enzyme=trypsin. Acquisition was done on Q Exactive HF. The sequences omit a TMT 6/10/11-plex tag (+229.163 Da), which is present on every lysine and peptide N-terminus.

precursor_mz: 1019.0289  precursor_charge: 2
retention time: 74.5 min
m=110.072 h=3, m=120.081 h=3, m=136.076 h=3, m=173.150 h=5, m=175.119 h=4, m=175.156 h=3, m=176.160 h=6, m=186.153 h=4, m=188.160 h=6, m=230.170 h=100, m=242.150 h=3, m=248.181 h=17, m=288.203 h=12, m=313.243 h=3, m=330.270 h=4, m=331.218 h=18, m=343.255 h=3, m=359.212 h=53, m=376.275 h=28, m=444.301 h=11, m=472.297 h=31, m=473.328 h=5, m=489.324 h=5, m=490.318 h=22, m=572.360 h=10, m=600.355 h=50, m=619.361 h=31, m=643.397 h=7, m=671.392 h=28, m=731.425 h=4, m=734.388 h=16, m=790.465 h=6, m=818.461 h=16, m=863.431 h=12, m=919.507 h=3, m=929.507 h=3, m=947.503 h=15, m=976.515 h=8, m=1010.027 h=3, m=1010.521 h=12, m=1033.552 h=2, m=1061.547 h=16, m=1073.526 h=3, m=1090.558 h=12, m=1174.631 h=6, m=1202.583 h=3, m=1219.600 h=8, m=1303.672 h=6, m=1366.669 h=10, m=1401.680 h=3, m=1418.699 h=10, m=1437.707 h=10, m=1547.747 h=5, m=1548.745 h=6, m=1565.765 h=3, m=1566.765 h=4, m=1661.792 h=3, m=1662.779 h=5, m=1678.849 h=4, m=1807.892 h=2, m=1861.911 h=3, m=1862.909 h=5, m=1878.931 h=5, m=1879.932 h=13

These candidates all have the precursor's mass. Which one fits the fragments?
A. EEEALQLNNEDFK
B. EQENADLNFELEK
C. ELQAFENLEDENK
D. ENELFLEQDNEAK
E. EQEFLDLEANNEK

It is C, ELQAFENLEDENK. b and y ion matches: 4 for A, 4 for B, 24 for C, 4 for D and 6 for E.

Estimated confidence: very strong, 99%
Labelled peaks: y1 = 376.275, y2 = 490.318, y3 = 619.361, y4 = 734.388, y5 = 863.431, y6 = 976.515, y7 = 1090.558, y8 = 1219.600, y9 = 1366.669, y10 = 1437.707, y11 = 1565.765, y12 = 1678.849, b1 = 359.212, b2 = 472.297, b3 = 600.355, b4 = 671.392, b5 = 818.461, b6 = 947.503, b7 = 1061.547, b8 = 1174.631, b9 = 1303.672, b10 = 1418.699, b11 = 1547.747, b12 = 1661.792, y7-NH3 = 1073.526, y8-NH3 = 1202.583, y11-NH3 = 1548.745, b10-NH3 = 1401.680, a1 = 331.218, a2 = 444.301, a3 = 572.360, a4 = 643.397, a5 = 790.465, a6 = 919.507, a7 = 1033.552, prec-H2O^2+ = 1010.027, prec-NH3^2+ = 1010.521, internal LQ = 242.150, immonium F = 120.081, whole tag = 230.170, y11 isotope = 1566.765